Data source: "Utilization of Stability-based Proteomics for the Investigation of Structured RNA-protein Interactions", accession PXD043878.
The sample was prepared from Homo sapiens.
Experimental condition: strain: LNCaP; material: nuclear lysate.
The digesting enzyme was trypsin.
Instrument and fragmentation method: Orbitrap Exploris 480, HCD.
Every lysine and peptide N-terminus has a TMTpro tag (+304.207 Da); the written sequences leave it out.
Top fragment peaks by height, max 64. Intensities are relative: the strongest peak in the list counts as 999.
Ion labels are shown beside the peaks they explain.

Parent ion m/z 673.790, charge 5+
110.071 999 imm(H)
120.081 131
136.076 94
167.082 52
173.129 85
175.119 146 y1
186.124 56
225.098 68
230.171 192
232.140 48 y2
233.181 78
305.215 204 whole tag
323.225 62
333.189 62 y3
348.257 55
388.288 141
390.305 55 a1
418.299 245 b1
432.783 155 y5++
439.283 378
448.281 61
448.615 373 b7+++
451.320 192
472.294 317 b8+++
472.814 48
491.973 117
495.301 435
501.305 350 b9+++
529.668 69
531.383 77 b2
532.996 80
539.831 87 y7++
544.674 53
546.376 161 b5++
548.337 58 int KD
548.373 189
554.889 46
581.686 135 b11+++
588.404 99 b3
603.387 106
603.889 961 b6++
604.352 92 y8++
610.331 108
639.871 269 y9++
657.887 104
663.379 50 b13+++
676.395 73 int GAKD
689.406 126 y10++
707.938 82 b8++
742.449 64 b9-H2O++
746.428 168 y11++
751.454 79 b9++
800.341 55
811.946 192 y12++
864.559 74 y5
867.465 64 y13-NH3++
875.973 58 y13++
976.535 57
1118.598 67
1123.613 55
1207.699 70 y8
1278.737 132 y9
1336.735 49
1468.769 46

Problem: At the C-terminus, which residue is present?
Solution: That is arginine (R).

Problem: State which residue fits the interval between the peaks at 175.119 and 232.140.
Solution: It works out to 57.021, which fits glycine (G) (residue mass 57.021).

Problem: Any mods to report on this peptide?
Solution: No, none.

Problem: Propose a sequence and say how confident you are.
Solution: IIGAKDHASIQMNVAEVDKVTGR 0.99